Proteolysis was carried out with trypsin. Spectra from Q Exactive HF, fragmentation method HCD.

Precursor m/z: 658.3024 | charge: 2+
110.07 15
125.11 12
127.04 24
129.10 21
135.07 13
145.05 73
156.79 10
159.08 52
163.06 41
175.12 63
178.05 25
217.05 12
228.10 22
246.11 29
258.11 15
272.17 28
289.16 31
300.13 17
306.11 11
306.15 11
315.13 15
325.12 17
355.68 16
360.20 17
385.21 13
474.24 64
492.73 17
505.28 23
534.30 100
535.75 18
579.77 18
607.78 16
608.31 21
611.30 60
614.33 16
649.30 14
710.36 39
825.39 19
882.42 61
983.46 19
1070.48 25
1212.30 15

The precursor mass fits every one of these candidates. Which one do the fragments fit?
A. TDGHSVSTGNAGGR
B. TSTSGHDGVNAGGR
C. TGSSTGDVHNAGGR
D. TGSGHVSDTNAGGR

C fits best.

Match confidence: high
Fragment ions:
imm(H)	110.07
b2+	159.08
y1+	175.12
b3-H2O+	228.10
b3+	246.11
y3+	289.16
b4-H2O+	315.13
y7++	355.68
y4+	360.20
y5+	474.24
y11++	535.75
y13++	607.78
y6+	611.30
precursor-H2O++	649.30
y7+	710.36
y8+	825.39
y9+	882.42
y10+	983.46
y11+	1070.48